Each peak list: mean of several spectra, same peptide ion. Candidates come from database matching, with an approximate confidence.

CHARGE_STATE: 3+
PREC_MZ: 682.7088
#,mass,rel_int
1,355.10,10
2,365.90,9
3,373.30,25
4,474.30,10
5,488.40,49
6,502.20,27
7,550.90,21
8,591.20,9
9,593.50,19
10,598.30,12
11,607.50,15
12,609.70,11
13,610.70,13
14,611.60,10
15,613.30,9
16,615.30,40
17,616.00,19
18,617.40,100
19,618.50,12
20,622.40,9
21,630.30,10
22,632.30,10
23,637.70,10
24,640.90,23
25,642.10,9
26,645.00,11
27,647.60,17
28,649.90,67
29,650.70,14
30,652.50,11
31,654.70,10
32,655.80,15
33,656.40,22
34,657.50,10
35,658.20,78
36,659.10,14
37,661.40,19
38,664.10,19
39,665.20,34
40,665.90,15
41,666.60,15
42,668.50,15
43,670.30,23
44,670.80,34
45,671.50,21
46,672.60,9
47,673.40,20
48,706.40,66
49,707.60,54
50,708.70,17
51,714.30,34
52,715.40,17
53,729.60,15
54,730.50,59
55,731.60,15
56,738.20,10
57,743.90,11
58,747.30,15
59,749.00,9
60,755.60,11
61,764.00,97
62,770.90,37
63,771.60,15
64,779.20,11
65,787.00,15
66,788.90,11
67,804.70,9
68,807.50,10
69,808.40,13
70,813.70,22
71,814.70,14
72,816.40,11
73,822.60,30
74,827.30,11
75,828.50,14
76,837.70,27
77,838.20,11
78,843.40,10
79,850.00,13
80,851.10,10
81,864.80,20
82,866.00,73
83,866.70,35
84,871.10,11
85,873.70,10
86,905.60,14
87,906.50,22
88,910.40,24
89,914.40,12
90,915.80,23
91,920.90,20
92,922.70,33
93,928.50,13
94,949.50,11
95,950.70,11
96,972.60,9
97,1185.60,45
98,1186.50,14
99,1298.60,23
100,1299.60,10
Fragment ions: {"y4": 488.40, "y5 +E": 617.40, "y6 +L": 730.50, "y8 +EL": 972.60, "y9^2+ +K": 550.90, "y10^2+ +I": 607.50, "y11^2+ +T": 658.20, "y13^2+ +LV": 764.00, "y15^2+ +GF": 866.00, "y16^2+ +V": 915.80, "y3 or b4": 373.30, "y14^2+ or b15^2+": 837.70, "y5 isotope": 618.50, "y6 isotope": 731.60}
Best candidate: ESVGFLVTIKELLEDPTR
Assignment confidence: 99%
PTMs: none
Chemical formula: C92H152N22O30
Calculated monoisotopic mass: 2045.1045 Da
Explained intensity: 28%
Cleavages seen: 10 of 17
Protein match: Dihydrolipoyllysine-residue succinyltransferase component of 2-oxoglutarate dehydrogenase complex (sucB, P0AFG6)
Residues the ladder does not order: E1-S2, G4-F5, L6-V7, E11-L12, D15-R18

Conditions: Taxon: Escherichia coli. Dissociation method: CID. Fragment masses are of low resolution, good to about 0.5 m/z.